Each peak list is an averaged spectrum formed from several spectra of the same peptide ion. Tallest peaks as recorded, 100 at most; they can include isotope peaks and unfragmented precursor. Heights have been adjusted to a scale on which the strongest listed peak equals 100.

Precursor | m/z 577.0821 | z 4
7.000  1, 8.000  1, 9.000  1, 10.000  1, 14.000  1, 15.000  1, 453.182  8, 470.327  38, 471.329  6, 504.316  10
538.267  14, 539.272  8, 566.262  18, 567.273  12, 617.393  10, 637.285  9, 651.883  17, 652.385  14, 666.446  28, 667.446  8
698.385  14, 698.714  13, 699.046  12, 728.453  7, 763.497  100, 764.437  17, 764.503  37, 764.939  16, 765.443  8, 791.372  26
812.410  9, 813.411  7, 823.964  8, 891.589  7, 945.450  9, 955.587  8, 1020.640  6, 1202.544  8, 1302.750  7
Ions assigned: 470.327 = y4 | 666.446 = y6 +PV | 763.497 = y7 +P | 891.589 = y8 +K | 1020.640 = y9 +E | 1302.750 = y12 +PGQ | 651.883 = y12^2+ | 764.437 = y14^2+ +PQ | 698.385 = y18^3+ | 823.964 = y15-18^2+ | 453.182 = int EWH | 504.316 = int PPVPL | 566.262 = int LEWH | 617.393 = int PPVPLL | 637.285 = int PQPGQE | 471.329 = y4 M+1 | 567.273 = int LEWH M+1 | 652.385 = y12^2+ M+1 | 667.446 = y6 M+1 | 698.714 = y18^3+ M+1 | 699.046 = y18^3+ M+2 | 764.503 = y7 M+1 | 764.939 = y14^2+ M+1 | 765.443 = y14^2+ M+2
Match: VILEWHPQPGQEKPPVPLLK
How sure: 90%
Alternatives: none close
Formula: C110H173N27O27 | Monoisotopic mass: 2304.2994 Da | Explained intensity: 81% | Backbone bonds with an ion: 8 of 19

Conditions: organism=Zea mays. Frag. method: CID.